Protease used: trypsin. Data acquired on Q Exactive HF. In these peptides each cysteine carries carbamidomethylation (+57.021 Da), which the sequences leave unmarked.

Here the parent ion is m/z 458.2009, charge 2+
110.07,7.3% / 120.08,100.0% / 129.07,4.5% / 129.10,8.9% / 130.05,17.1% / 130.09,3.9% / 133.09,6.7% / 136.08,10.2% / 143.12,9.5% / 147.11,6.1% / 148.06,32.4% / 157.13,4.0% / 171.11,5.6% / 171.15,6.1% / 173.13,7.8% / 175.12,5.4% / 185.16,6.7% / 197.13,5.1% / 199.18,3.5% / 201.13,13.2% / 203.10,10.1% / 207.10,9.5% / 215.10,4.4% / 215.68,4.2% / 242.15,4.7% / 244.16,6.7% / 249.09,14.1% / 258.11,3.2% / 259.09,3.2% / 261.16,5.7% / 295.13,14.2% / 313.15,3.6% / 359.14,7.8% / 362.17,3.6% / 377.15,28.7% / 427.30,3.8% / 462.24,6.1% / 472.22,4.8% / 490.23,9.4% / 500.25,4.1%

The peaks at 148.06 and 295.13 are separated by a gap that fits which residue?
Here the gap is 147.07, a match for phenylalanine (F) with its residue mass of 147.07.

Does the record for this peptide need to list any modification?
Yes, report oxidation on M1.

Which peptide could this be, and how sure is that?
M(ox)TQIMFE
Confidence: firm, 99%

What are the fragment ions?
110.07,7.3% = ? / 120.08,100.0% = imm F / 129.07,4.5% = ? / 129.10,8.9% = ? / 130.05,17.1% = y1-H2O / 130.09,3.9% = ? / 133.09,6.7% = ? / 136.08,10.2% = ? / 143.12,9.5% = ? / 147.11,6.1% = ? / 148.06,32.4% = y1 / 157.13,4.0% = ? / 171.11,5.6% = ? / 171.15,6.1% = ? / 173.13,7.8% = ? / 175.12,5.4% = ? / 185.16,6.7% = ? / 197.13,5.1% = ? / 199.18,3.5% = ? / 201.13,13.2% = ? / 203.10,10.1% = ? / 207.10,9.5% = ? / 215.10,4.4% = ? / 215.68,4.2% = ? / 242.15,4.7% = int(QI) / 244.16,6.7% = ? / 249.09,14.1% = b2 / 258.11,3.2% = ? / 259.09,3.2% = ? / 261.16,5.7% = ? / 295.13,14.2% = y2 / 313.15,3.6% = b3-CH4SO / 359.14,7.8% = b3-H2O / 362.17,3.6% = ? / 377.15,28.7% = b3 / 427.30,3.8% = ? / 462.24,6.1% = a4 / 472.22,4.8% = b4-H2O / 490.23,9.4% = b4 / 500.25,4.1% = ?